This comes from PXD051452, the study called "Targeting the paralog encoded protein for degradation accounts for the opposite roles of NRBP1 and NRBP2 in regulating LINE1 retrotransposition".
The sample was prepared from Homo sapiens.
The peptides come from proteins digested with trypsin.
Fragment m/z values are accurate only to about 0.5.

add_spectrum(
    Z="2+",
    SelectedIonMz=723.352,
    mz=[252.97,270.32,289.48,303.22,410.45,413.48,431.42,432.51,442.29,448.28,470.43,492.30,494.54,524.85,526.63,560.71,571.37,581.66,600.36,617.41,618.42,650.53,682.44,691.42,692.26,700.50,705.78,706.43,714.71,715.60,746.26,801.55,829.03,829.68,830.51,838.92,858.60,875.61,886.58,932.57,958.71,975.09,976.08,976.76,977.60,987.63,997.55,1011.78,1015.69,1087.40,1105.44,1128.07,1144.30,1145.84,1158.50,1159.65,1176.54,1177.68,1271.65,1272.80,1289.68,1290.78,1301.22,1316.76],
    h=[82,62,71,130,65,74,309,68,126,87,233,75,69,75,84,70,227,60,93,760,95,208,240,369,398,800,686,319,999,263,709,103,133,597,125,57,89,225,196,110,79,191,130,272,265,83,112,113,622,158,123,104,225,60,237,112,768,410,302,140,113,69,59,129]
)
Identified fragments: 303.22: y2 | 431.42: y3 | 617.41: y5 | 746.26: y6 | 875.61: y7 | 976.76: y8 | 1105.44: y9 | 1176.54: y10 | 270.32: b2 | 470.43: b4 | 571.37: b5 | 700.50: b6 | 829.68: b7 | 886.58: b8 | 1015.69: b9 | 1271.65: b11 | 413.48: y3-H2O | 600.36: y5-NH3 | 958.71: y8-H2O | 682.44: b6-H2O | 997.55: b9-H2O | 442.29: a4 | 801.55: a7 | 987.63: a9 | 858.60: a8 or y7-NH3 | 714.71: precursor-H2O++ | 432.51: y3 isotope | 618.42: y5 isotope | 830.51: b7 isotope | 1177.68: y10 isotope | 1272.80: b11 isotope
Leading candidate: LRAETEQ(deam)GEQQR
Posterior probability: 99%
Modified residues: deamidation on Q7
Molecular formula: C57H96N20O24
Calculated mass: 1444.6906 Da
Intensity explained: 64%
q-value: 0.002
Measured neutral mass: 1444.689 Da